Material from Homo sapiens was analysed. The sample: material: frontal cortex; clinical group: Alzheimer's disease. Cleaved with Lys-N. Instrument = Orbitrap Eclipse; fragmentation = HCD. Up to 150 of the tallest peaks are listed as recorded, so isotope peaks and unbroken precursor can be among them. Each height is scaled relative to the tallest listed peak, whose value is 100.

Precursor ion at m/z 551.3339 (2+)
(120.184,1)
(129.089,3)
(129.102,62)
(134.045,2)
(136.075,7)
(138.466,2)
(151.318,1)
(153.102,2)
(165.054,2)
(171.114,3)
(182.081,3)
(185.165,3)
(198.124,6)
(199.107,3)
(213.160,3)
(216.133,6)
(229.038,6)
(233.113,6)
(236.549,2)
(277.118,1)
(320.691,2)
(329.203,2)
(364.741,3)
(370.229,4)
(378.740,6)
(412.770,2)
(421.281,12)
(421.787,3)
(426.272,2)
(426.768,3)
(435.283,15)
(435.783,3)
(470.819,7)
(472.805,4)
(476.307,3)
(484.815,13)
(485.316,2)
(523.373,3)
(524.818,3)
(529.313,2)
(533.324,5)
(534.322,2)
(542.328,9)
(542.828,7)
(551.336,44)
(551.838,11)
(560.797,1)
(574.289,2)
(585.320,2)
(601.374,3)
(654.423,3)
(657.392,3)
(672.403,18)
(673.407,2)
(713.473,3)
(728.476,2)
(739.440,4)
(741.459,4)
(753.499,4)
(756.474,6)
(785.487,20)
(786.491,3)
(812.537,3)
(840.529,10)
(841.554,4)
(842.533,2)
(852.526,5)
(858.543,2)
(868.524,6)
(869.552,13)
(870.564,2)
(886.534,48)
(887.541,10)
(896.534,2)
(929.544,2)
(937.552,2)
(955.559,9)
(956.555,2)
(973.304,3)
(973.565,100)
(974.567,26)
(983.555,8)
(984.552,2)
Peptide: KSTLARVIVD [confident]
Elemental formula: C48H88N14O15
Theoretical neutral mass: 1100.6554 Da
Precursor mass error: -1.9 ppm
Matched intensity: 68%
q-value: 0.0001
Protein's organism: Homo sapiens
Neutral mass: 1100.653 Da
Residues the ladder does not order: none
Fragment ions: 134.045 -> y(1) | 185.165 -> internal-VI-CO | 198.124 -> b(2)-H2O | 199.107 -> b(2)-NH3 | 213.160 -> internal-VI | 216.133 -> b(2) | 233.113 -> y(2) | 320.691 -> b(6)-NH3(2+) | 329.203 -> b(6)(2+) | 370.229 -> b(7)-NH3(2+) | 378.740 -> b(7)(2+) | 426.272 -> b(8)-H2O(2+) | 426.768 -> b(8)-NH3(2+) | 435.283 -> b(8)(2+) | 435.783 -> b(8)(2+) M+1 | 476.307 -> b(9)-NH3(2+) | 484.815 -> b(9)(2+) | 485.316 -> b(9)(2+) M+1 | 542.328 -> precursor-H2O(2+) | 542.828 -> precursor-H2O(2+) M+1 | 551.336 -> precursor(2+) | 551.838 -> precursor(2+) M+1 | 601.374 -> y(5) | 672.403 -> y(6) | 673.407 -> y(6) M+1 | 728.476 -> a(7) | 739.440 -> b(7)-NH3 | 756.474 -> b(7) | 785.487 -> y(7) | 786.491 -> y(7) M+1 | 852.526 -> b(8)-NH3 | 868.524 -> y(8)-H2O | 869.552 -> b(8) | 886.534 -> y(8) | 887.541 -> y(8) M+1 | 955.559 -> y(9)-H2O | 956.555 -> y(9)-H2O M+1 | 973.565 -> y(9) | 974.567 -> y(9) M+1